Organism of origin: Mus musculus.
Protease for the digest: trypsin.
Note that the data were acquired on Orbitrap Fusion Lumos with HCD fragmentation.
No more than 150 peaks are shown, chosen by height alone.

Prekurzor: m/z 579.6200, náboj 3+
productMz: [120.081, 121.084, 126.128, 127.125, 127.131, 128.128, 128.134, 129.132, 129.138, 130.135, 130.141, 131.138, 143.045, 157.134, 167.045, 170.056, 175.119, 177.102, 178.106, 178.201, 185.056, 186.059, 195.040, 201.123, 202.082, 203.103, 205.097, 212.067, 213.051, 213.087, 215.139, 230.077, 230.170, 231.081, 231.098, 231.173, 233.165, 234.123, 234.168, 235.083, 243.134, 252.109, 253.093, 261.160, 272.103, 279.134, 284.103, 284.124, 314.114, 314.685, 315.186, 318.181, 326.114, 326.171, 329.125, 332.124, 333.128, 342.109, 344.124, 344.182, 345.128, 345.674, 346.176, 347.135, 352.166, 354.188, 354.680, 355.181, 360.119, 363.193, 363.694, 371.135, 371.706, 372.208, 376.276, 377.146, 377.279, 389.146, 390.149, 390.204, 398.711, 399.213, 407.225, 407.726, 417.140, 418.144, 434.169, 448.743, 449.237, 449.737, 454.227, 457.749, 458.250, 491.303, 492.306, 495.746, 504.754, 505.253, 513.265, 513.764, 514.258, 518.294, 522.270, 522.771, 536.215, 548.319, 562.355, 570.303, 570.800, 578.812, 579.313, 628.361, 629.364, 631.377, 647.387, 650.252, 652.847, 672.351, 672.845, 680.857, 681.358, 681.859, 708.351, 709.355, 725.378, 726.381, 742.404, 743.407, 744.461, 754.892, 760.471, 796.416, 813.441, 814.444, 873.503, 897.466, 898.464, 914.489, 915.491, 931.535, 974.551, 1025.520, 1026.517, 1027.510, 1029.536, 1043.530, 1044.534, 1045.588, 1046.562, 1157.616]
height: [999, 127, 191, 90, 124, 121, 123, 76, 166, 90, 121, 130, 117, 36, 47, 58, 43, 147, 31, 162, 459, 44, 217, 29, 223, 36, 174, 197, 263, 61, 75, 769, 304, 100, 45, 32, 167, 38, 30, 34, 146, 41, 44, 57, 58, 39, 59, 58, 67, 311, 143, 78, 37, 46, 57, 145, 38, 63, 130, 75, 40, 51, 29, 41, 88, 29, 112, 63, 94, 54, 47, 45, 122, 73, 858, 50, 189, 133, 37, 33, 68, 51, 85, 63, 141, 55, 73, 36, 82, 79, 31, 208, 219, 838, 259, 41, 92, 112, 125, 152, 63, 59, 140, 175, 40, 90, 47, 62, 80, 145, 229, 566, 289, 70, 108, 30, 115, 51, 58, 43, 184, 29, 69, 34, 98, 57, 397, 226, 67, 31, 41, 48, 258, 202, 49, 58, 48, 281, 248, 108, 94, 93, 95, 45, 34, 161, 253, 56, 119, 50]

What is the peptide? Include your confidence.
DNFGFIETANHDK(+229.16)
Chance of being right: 0.99

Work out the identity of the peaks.
ion	m/z
y1	376.276
y2	491.303
y3	628.361
y3++	314.685
y4	742.404
y4++	371.706
y5	813.441
y5++	407.225
y6	914.489
y6++	457.749
y7	1043.530
y7++	522.270
y10++	680.857
b2	230.077
b3	377.146
b4	434.169
y4-NH3	725.378
y4-NH3++	363.193
y5-NH3	796.416
y5-NH3++	398.711
y6-NH3	897.466
y6-H2O++	448.743
y6-NH3++	449.237
y7-H2O	1025.520
y7-H2O++	513.265
y8-NH3++	570.303
b2-H2O	212.067
b2-NH3	213.051
b3-NH3	360.119
b4-NH3	417.140
a2	202.082
int(FG-CO)	177.102
int(ET-CO)	203.103
int(FG)	205.097
int(ET-H2O)	213.087
int(IE-CO)	215.139
int(ET)	231.098
int(FI-CO)	233.165
int(IE)	243.134
int(NH)	252.109
int(HD)	253.093
int(FI)	261.160
int(GFI)	318.181
int(IET-H2O)	326.171
int(IET)	344.182
int(FGF)	352.166
int(FIE)	390.204
immonium F	120.081
intact tag	230.170
tag reporter	126.128
tag reporter	127.125
tag reporter	127.131
tag reporter	128.128
tag reporter	128.134
tag reporter	129.132
tag reporter	129.138
tag reporter	130.135
tag reporter	130.141
tag reporter	131.138
immonium F M+1	121.084
int(FG-CO) M+1	178.106
b2 M+1	231.081
intact tag M+1	231.173
int(FI-CO) M+1	234.168
y3++ M+1	315.186
y4-NH3++ M+1	363.694
y4++ M+1	372.208
y1 M+1	377.279
y5-NH3++ M+1	399.213
y5++ M+1	407.726
b4-NH3 M+1	418.144
y6-NH3++ M+1	449.737
y6++ M+1	458.250
y2 M+1	492.306
y7-H2O++ M+1	513.764
y7++ M+1	522.771
y8-NH3++ M+1	570.800
y3 M+1	629.364
y4-NH3 M+1	726.381
y4 M+1	743.407
y5 M+1	814.444
y6-NH3 M+1	898.464
y6 M+1	915.491
y7-H2O M+1	1026.517

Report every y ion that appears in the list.
y1, y2, y3, y4, y5, y6, y7 and y10.

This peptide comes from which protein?
Cold shock domain-containing protein E1 (Csde1, Q91W50), residues 528 to 540.